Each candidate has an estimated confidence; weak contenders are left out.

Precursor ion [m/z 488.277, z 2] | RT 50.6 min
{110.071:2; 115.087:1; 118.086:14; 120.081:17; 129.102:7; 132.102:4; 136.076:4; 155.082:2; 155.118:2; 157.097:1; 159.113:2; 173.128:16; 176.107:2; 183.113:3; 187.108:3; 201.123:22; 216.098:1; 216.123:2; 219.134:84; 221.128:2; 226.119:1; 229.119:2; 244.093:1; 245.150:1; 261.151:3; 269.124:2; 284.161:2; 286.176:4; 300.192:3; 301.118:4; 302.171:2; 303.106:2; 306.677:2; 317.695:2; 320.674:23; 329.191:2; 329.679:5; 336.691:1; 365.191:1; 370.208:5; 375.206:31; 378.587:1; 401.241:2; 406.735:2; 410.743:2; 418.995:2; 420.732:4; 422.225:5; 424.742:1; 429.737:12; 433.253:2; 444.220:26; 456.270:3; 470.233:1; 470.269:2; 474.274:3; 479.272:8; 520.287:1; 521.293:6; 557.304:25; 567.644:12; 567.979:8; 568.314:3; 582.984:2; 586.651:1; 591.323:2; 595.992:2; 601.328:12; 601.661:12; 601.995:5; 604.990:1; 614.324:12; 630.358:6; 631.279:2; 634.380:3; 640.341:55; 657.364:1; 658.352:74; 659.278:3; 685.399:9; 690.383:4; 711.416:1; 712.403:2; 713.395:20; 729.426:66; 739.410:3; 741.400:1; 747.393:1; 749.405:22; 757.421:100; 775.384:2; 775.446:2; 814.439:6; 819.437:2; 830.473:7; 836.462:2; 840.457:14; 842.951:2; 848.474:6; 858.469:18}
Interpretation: RTADITVTV
Certainty: 99%
Competing matches: none in contention
PTMs: none
Elemental formula: C41H74N12O15
Explained intensity: 64%
Backbone bonds with an ion: 6 of 8
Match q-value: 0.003
Organism: Homo sapiens
Residues whose order the peaks leave open: R1-A3
Fragment assignments: 118.086 -> y1 | 219.134 -> y2 | 329.191 -> b3 | 444.220 -> b4 | 557.304 -> b5 | 658.352 -> b6 | 329.679 -> b6 2+ | 757.421 -> b7 | 858.469 -> b8 | 429.737 -> b8 2+ | 201.123 -> y2-H2O | 300.192 -> y3-H2O | 401.241 -> y4-H2O | 640.341 -> b6-H2O | 320.674 -> b6-H2O 2+ | 739.410 -> b7-H2O | 370.208 -> b7-H2O 2+ | 840.457 -> b8-H2O | 420.732 -> b8-H2O 2+ | 630.358 -> a6 | 729.426 -> a7 | 830.473 -> a8 | 479.272 -> parent-H2O 2+ | 229.119 -> int(DI) | 284.161 -> int(TVT-H2O) | 302.171 -> int(TVT)

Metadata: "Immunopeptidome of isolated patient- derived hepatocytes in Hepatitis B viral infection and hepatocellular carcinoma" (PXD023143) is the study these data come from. Sample: Homo sapiens. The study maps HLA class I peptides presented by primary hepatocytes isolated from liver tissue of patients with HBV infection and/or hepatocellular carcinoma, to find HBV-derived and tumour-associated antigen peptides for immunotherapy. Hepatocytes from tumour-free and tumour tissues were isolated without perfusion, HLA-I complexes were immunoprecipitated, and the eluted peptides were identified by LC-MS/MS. Sample details: extract: HLA-I bound peptides (immunoprecipitation). Protease treatment was omitted before the peptides were measured. How were the spectra acquired? On Orbitrap Fusion Lumos, using HCD.